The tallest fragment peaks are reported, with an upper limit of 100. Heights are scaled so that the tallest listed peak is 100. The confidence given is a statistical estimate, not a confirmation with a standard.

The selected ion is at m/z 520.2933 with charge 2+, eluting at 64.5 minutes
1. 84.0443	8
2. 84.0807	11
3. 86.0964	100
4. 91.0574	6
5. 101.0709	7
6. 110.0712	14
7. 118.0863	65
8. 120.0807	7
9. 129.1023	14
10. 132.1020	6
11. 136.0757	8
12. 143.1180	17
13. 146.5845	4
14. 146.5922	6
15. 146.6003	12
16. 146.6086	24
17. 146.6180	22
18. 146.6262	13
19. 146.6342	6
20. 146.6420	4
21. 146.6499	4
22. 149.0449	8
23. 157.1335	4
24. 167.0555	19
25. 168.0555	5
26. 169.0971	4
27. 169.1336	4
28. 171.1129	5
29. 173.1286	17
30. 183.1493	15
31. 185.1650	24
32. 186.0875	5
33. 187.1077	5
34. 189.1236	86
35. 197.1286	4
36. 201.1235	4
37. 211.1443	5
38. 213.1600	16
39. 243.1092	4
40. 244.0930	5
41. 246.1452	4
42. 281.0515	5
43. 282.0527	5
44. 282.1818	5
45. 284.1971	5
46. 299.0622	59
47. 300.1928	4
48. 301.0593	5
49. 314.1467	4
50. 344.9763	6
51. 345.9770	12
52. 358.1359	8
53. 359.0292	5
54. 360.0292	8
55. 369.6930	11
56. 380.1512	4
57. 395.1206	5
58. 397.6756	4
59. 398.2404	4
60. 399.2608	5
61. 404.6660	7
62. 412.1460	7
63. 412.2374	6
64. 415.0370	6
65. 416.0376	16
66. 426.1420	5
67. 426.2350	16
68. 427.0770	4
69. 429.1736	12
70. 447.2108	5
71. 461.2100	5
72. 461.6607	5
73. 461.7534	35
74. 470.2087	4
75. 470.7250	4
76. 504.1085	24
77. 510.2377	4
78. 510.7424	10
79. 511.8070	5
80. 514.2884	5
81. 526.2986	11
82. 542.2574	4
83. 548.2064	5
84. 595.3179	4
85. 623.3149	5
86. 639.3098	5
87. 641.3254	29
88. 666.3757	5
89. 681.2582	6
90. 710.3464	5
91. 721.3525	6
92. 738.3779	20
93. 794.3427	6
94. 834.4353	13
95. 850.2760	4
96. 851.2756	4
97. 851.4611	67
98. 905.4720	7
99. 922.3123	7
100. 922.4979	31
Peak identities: y1 at 118.0863; y2 at 189.1236; y4 at 399.2608; y5 at 514.2884; b2 at 213.1600; b3 at 284.1971; b4 at 398.2404; b5 at 526.2986; b6 at 641.3254; b7 at 738.3779; b8 at 851.4611; b9 at 922.4979; y2-H2O at 171.1129; b6-H2O at 623.3149; b7-NH3 at 721.3525; b8-NH3 at 834.4353; b9-NH3 at 905.4720; a2 at 185.1650; internal PI-CO at 183.1493; internal AN at 186.0875; internal PI at 211.1443; internal NQ at 243.1092; internal QD at 244.0930; internal PIA at 282.1818; internal ANQ at 314.1467; internal NQD at 358.1359; internal ANQD at 429.1736; immonium Q-NH3 at 84.0443; immonium L/I at 86.0964; immonium Q at 101.0709
Peptide matches:
#1 VIANQDPIAV [99%]
Elemental formula: C46H78N12O15; Theoretical neutral mass: 1038.5710 Da; Precursor error: +1.0 ppm; Share of listed intensity explained: 49%; Bond coverage: 8 of 9; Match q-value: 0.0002; Protein: Pro-neuregulin-1, membrane-bound isoform (NRG1, Q02297); Taxon: Homo sapiens; Observed mass: 1038.572 Da; Order not shown by the fragments: V1-I2

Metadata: Organism of origin: Homo sapiens. Recorded for this sample: run type: fraction series; strain: SK-N-MC expressing HLA-A*02:01; material: cells; health: Ewing sarcoma; treatment: interferon gamma; dose: 100 IU/mL; time: 24 h; extract: HLA class I peptides (bb7.2 immunoprecipitation); fraction: 6. There was no protease digestion in this experiment. Which instrument and fragmentation? Orbitrap Fusion and HCD.